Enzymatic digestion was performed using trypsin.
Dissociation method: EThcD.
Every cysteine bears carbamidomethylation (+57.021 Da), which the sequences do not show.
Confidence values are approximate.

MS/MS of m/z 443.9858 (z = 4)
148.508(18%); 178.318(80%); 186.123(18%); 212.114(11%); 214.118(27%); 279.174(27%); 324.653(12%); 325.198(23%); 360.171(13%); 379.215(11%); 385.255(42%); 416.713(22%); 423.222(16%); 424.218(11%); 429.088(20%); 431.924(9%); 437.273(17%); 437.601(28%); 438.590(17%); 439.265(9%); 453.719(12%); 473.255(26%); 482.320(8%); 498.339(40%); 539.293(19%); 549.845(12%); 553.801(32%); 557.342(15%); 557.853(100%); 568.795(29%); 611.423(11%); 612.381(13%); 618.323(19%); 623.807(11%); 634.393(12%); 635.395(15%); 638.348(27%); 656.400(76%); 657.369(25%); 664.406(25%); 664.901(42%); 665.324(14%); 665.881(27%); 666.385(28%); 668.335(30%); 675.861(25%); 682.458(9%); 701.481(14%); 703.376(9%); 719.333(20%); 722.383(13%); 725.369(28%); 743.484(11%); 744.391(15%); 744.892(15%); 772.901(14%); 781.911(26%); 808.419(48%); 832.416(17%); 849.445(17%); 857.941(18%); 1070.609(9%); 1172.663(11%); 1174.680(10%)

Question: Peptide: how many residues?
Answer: 16 residues.

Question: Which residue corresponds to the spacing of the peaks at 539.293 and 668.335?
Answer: The spacing of 129.042 matches glutamate (E), whose residue mass is 129.043.

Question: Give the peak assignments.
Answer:
- 212.114: c_2
- 325.198: c_3
- 424.218: z_4
- 539.293: c_5
- 553.801: z_10++
- 568.795: c_10++
- 618.323: z_11++
- 638.348: z_6
- 668.335: c_6
- 675.861: y_12++
- 725.369: z_13++
- 744.391: c_13++
- 744.892: c_13++ isotope
- 772.901: c_14++
- 781.911: z_14++
- 808.419: c_15++

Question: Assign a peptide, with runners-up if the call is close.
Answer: HGLDVEAFLHTIHGAR (99%)
Another precursor seems to contribute: DKEFQAILPLR, 3+, precursor 443.92. Ions: y_3 385.255, y_4 498.339, y_5 611.423, y_6 682.458, b_6 719.333, b_7 832.416